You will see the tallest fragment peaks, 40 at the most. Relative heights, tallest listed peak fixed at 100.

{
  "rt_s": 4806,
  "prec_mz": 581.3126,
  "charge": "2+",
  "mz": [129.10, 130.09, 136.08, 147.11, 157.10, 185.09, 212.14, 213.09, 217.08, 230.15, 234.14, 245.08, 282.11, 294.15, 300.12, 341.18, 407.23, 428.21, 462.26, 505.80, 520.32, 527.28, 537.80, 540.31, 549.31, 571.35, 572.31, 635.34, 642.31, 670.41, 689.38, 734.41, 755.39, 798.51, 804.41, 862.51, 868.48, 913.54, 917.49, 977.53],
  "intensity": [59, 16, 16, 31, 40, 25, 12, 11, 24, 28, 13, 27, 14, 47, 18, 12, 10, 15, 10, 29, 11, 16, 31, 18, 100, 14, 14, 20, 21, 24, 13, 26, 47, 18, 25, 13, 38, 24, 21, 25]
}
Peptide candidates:
1. SPDKVDLIM[Oxidation]K - 99%
Mods: oxidation on M9
Formula: C50H88N12O17S
Calculated monoisotopic mass: 1160.6111 Da
Mass error: -0.4 ppm
Explained intensity: 80%
Bonds covered: 9 of 9
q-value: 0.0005
Source protein: Probable 2-methylcitrate dehydratase (PDH1, Q12428)
Location: 485-494
Protein's organism: Saccharomyces cerevisiae
Neutral mass: 1160.611 Da
Termini: one end was not made by the enzyme
Ions assigned: 129.10 y1-H2O; 130.09 y1-NH3; 147.11 y1; 157.10 a2; 185.09 b2; 213.09 int PD; 230.15 y2-CH4SO; 282.11 b3-H2O; 294.15 y2; 300.12 b3; 341.18 int PDK; 407.23 y3; 428.21 b4; 505.80 y9-CH4SO^2; 520.32 y4; 527.28 b5; 537.80 y9^2; 549.31 parent-CH4SO^2; 572.31 parent-H2O^2; 635.34 y5; 642.31 b6; 670.41 y6-CH4SO; 734.41 y6; 755.39 b7; 798.51 y7-CH4SO; 862.51 y7; 868.48 b8; 913.54 y8-CH4SO; 977.53 y8

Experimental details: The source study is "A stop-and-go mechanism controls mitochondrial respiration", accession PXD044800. Species: Saccharomyces cerevisiae. Proteins were digested with trypsin. Recorded on Orbitrap Exploris 480.